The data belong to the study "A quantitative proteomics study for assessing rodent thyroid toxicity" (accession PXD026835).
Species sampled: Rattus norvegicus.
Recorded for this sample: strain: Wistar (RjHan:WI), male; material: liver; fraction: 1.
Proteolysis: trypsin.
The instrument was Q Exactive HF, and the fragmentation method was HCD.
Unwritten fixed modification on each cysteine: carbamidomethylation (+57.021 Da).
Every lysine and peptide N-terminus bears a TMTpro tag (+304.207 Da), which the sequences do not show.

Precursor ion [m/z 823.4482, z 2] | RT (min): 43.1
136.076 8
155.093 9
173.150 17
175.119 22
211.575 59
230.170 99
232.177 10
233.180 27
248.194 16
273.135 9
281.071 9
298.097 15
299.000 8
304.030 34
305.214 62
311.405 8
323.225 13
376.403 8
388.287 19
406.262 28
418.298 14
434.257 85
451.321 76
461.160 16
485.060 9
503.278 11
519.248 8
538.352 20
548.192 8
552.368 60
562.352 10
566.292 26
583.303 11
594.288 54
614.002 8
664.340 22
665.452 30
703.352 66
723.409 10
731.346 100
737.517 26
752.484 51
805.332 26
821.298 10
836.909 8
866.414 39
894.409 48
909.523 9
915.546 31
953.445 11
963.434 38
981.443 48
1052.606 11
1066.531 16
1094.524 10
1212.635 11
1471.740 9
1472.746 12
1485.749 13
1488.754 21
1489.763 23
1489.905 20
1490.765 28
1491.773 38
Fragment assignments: {"451.321": "y1", "552.368": "y2", "665.452": "y3", "752.484": "y4", "915.546": "y5", "1052.606": "y6", "1212.635": "y7", "434.257": "b1", "594.288": "b2", "731.346": "b3", "894.409": "b4", "981.443": "b5", "1094.524": "b6", "963.434": "b5-H2O", "406.262": "a1", "566.292": "a2", "703.352": "a3", "866.414": "a4", "953.445": "a5", "1066.531": "a6", "298.097": "internal CH", "461.160": "internal CHY", "548.192": "internal CHYS", "136.076": "imm. Y", "305.214": "intact tag"}
Putative peptide: ECHYSITK
Certainty: firm, 99%
Next best: none close
PTMs: only the fixed ones | Chemical formula: C60[13C]14H118N14[15N]4O21S | Calculated mass: 1644.8791 Da | Bonds covered: 7 of 7 | Species: Rattus norvegicus | Stretches of unproven order: none